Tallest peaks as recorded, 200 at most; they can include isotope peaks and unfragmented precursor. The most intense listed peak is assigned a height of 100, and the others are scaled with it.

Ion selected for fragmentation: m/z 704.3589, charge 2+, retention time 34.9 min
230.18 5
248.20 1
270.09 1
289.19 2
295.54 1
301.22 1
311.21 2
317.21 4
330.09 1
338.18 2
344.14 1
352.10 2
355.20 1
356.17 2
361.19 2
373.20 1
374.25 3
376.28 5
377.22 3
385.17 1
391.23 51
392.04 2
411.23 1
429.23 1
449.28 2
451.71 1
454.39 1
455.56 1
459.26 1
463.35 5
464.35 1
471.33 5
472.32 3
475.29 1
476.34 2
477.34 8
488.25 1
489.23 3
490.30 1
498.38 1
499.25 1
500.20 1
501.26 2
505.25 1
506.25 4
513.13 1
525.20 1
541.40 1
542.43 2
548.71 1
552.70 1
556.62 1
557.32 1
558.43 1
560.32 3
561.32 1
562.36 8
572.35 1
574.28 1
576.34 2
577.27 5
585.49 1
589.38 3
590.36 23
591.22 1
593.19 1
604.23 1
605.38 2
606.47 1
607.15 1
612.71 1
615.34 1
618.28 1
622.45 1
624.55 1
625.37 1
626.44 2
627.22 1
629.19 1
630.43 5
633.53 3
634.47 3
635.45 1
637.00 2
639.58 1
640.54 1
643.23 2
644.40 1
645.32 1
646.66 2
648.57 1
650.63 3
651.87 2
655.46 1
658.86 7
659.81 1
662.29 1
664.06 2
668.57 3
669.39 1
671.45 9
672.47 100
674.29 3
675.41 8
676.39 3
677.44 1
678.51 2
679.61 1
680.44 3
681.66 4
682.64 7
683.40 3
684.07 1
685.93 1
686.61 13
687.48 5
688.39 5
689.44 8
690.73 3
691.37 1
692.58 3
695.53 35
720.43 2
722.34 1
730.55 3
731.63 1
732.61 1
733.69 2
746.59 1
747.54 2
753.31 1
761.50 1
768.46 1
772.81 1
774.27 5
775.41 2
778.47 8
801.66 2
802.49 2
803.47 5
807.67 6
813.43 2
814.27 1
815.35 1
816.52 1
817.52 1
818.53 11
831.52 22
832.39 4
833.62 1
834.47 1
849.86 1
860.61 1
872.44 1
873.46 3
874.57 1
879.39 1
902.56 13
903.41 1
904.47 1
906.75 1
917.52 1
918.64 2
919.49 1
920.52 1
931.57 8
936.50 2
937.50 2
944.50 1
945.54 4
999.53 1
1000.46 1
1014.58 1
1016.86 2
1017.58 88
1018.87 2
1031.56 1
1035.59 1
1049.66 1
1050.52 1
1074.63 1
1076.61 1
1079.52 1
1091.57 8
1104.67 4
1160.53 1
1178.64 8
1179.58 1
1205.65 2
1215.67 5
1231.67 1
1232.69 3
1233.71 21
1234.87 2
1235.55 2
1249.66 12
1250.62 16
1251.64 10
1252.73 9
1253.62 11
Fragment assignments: y3 +SER = 391.23, y4 +D = 506.25, y5 +A = 577.27, y7 +LQ = 818.53, y8 +L = 931.57, y9 +C[Carbamidomethyl] = 1091.57, b1 +[TMT6plex]-S = 317.21, b2 +C[Carbamidomethyl] = 477.34, b3 +L = 590.36, b5 +LQ = 831.52, b6 +A = 902.56, b7 +D = 1017.58, b8 +S = 1104.67, b9 +E = 1233.71, y3-NH3 = 374.25, y4-NH3 = 489.23, y5-NH3 = 560.32, y6-NH3 = 688.39, b9-H2O = 1215.67, a2 = 449.28, a3 = 562.36, a4 = 675.41, a5 = 803.47, prec-H2O^2 = 695.53, y3 M+1 = 392.04, y5-NH3 M+1 = 561.32, b3 M+1 = 591.22, b5 M+1 = 832.39, b6 M+1 = 903.41, b9 M+1 = 1234.87
Suggested sequence: [TMT6plex]-SC[Carbamidomethyl]LLQADSER
Confidence: firm, 99%
Modifications: a TMT 6/10/11-plex tag on the N-terminus and carbamidomethylation on C2 | Theoretical neutral mass: 1406.7027 Da | Intensity explained: 43% | Backbone bonds with an ion: 8 of 9 | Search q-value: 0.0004 | Protein match: Arf-GAP with coiled-coil, ANK repeat and PH domain-containing protein 1 (ACAP1, Q15027) | Position in protein: 337-346 | Residues the ladder does not order: L4-Q5

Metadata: In terms of species, the sample is from Homo sapiens. Sample details: run type: fraction series; strain: Jurkat; material: cells; health: T-cell acute lymphoblastic leukemia cell line; time: 4 hours; tmt channels: vehicle (DMSO) x3, ALV1 1 µM, ALV2 1 µM; fraction: 11. Cleaved with trypsin. Acquisition details: instrument Orbitrap Fusion Lumos, fragmentation CID. Expect fragment mass errors of up to 0.5 m/z.